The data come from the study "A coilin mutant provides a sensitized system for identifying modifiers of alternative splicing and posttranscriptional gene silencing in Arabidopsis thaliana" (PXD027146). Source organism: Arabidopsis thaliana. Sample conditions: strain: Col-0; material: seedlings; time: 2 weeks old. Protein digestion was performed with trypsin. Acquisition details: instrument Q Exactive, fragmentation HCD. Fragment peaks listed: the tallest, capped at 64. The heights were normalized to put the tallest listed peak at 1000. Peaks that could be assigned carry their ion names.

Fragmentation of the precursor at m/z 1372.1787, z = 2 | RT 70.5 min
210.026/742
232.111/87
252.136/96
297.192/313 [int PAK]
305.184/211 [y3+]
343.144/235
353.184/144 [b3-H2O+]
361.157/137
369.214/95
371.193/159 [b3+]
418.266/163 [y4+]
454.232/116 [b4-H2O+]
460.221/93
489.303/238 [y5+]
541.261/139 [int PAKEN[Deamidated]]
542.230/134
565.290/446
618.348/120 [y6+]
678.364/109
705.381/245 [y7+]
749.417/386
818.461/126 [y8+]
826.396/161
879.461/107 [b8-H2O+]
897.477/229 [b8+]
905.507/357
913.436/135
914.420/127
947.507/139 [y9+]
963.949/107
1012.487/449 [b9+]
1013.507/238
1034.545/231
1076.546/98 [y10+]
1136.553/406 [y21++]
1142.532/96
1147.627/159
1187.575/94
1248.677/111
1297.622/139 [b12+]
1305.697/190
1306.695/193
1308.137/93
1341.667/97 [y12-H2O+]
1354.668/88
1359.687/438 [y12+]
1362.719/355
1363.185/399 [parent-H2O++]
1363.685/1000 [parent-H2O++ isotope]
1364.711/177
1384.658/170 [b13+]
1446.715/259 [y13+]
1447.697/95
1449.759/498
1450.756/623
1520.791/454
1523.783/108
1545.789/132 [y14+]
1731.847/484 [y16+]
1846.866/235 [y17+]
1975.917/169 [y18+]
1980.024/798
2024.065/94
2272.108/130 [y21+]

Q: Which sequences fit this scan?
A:
  ELQTPAKEN[Deamidated]GEVSPWEELSEALSAK - highly likely